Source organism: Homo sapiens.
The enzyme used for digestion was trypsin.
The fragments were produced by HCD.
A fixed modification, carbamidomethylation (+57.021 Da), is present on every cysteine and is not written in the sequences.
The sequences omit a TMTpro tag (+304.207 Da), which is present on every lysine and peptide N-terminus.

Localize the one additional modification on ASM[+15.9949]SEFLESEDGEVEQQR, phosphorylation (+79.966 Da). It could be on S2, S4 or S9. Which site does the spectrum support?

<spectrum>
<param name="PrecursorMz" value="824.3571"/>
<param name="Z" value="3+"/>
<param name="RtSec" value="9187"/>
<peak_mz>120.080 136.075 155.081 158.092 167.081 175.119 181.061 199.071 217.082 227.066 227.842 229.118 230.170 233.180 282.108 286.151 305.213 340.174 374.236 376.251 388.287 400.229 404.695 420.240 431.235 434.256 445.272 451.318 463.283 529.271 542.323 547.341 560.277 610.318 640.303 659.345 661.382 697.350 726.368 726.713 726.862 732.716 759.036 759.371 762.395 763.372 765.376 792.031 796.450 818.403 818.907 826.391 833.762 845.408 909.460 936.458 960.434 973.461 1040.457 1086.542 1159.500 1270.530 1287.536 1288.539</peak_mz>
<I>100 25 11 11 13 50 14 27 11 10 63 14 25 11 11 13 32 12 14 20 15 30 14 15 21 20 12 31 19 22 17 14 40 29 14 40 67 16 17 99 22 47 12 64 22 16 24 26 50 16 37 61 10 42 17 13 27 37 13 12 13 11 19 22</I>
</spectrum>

What is seen for b4 at 697.350, b5 at 826.391 and b6 at 973.461 fits S9 and does not fit S4. With the modification on S9 there is a fit to b3 at 610.318, b5 at 826.391 and b6 at 973.461; with it on S2 there is not. ASM[+15.9949]SEFLES[+79.9663]EDGEVEQQR, modified at S9.

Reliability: 99%
Labelled peaks:
175.12 y1
431.24 y3
560.28 y4
659.35 y5
845.41 y7
960.43 y8
376.25 b1
463.28 b2
610.32 b3
697.35 b4
826.39 b5
973.46 b6
1086.54 b7
158.09 y1-NH3
286.15 y2-NH3
1287.54 y11-H3PO4
445.27 b2-H2O
762.40 b5-CH4SO
909.46 b6-CH4SO
120.08 imm F
305.21 tag ion
1288.54 y11-H3PO4 iso1